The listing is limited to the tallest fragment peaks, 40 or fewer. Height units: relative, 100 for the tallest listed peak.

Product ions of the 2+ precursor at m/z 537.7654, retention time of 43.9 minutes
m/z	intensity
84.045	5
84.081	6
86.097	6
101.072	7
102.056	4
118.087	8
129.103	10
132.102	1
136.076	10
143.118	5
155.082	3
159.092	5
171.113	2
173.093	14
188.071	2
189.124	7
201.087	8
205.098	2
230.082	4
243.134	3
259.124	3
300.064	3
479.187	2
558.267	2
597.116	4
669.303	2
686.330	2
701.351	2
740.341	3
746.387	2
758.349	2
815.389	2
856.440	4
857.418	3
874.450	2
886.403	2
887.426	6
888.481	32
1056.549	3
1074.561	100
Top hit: AEQDKWQAV
Confidence in the match: confident, 99%
Formula: C47H71N13O16
Monoisotopic mass: 1073.5142 Da
Source protein: Protein Niban 2 (NIBAN2, Q96TA1)
Position in protein: 178-186
Taxon: Homo sapiens
Stretches of unproven order: A1-E2, D4-W6
Fragment ions: imm. E-H2O (84.05); imm. K-NH3 (84.08); imm. Q (101.07); imm. E (102.06); y1+ (118.09); imm. W (159.09); y2-H2O+ (171.11); a2+ (173.09); y2+ (189.12); b2+ (201.09); int(QDKW) (558.27); b6-H2O+ (740.34); y6+ (746.39); b6+ (758.35); y7-H2O+ (856.44); y7-NH3+ (857.42); y7+ (874.45); b7+ (886.40)

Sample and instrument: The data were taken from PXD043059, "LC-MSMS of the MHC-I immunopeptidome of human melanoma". Sample organism: Homo sapiens. Sample details: extract: MHC class I immunoprecipitated peptides. The analysis was done without digesting the sample with a protease. Acquisition was done on orbitrap.